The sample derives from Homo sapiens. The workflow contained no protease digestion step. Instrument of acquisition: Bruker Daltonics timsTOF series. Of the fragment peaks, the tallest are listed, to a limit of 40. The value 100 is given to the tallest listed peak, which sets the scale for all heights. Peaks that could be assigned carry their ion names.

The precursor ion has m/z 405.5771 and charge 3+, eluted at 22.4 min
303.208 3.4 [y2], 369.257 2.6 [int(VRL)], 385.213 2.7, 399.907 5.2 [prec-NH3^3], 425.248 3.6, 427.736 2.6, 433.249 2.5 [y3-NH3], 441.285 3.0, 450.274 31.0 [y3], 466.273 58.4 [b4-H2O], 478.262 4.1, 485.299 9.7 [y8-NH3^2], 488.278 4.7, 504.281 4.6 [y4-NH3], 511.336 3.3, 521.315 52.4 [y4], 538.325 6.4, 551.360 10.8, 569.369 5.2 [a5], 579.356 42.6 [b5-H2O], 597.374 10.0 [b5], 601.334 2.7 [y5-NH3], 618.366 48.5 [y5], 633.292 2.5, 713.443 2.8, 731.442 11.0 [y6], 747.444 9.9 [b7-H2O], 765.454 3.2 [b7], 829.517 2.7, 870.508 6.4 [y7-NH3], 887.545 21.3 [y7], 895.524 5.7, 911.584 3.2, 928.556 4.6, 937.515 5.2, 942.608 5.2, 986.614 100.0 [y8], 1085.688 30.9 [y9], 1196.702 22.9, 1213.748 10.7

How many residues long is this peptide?
It has 10 residues.

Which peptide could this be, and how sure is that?
EVVRLPAFKR
Confidence in the match: 0.90

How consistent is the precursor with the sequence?
With a calculated m/z of 405.5838, the error comes to -16.5 ppm.